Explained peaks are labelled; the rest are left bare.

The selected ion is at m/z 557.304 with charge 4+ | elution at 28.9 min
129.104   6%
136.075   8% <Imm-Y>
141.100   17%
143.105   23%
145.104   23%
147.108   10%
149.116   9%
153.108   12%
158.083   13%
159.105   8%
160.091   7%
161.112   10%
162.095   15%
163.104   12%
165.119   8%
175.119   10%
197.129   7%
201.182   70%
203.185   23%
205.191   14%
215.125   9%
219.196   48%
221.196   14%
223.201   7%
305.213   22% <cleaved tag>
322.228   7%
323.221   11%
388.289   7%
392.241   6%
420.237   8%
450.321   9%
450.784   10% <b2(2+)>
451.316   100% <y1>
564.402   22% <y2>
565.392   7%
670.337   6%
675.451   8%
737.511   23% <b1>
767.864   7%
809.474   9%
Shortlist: {"(itraq8)-K(itraq8)YM(ox)EENDQLK(itraq8)": "90%"}
Modified residues: an iTRAQ 8-plex tag on the N-terminus, an iTRAQ 8-plex tag on K1, oxidation on M3 and an iTRAQ 8-plex tag on K10 | Molecular formula: C76[13C]21H160N23[15N]3O30S | Calculated monoisotopic mass: 2225.2130 Da | Explained intensity: 29% | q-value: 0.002 | Measured neutral mass: 2225.187 Da | Order taken from the database: M3-Q8

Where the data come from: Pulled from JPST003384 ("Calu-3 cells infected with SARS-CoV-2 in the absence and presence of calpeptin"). Origin (species): Homo sapiens. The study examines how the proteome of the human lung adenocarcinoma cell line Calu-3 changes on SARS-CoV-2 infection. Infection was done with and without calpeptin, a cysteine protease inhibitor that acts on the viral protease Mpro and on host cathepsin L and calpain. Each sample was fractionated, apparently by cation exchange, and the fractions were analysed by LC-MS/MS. Sample details: strain: Calu-3; material: cells. Proteolysis: trypsin. Measurements were performed with TripleTOF 5600 as the instrument.